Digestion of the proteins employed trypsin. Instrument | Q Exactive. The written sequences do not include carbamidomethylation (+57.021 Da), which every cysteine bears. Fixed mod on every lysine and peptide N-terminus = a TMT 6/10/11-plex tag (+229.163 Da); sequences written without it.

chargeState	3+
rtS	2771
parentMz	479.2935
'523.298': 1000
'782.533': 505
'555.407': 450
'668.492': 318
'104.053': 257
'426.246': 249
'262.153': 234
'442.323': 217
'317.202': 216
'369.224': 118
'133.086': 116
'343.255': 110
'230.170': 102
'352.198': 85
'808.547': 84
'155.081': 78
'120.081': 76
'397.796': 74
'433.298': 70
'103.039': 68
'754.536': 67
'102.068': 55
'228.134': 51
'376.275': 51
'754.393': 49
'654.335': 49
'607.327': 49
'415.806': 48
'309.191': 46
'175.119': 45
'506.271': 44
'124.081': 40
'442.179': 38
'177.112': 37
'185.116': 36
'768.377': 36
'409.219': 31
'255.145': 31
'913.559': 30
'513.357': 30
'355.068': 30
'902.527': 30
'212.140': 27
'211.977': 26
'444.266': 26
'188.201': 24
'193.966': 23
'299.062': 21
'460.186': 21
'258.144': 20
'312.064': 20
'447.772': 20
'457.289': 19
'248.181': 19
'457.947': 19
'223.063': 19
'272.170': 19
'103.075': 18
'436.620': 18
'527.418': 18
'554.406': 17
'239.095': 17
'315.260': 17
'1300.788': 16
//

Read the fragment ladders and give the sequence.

Precursor at m/z 479.2935 and 3+, hence neutral mass 1434.859 Da.

We read the y series from the C-terminus, starting from water plus a proton (19.018):
y1 175.119: +156.101 = R
y2 272.170: +97.051 = P
y3 369.224: +97.054 = P
y4 426.246: +57.022 = G
y5 523.298: +97.052 = P
y6 654.335: +131.037 = M
y7 768.377: +114.042 = N
How far from the last y ion to MH+? 667.49 = an unassigned stretch

The b ions, taken from the N-terminus, build up from a proton (1.007):
b1 343.255: +342.248 = L/I with the terminal +229.16
b2 442.323: +99.068 = V
b3 555.407: +113.084 = L/I
b4 668.492: +113.085 = L/I
b5 782.533: +114.041 = N

The peptide matched here is LVLLNMPGPPR; its mass is calculated as 1434.858 Da. The steps do not tell L from I, so the letters chosen there are not shown by the ladders.

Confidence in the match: 99%
Interpreted peaks: y1 175.119, y2 272.170, y3 369.224, y3++ 185.116, y4 426.246, y5 523.298, y5++ 262.153, y6 654.335, y7 768.377, b1 343.255, b2 442.323, b3 555.407, b4 668.492, b5 782.533, y2-NH3 255.145, y3-NH3 352.198, y4-NH3 409.219, y5-NH3 506.271, a1 315.260, a5 754.536, PG internal 155.081, LN internal 228.134, immonium M 104.053, intact tag 230.170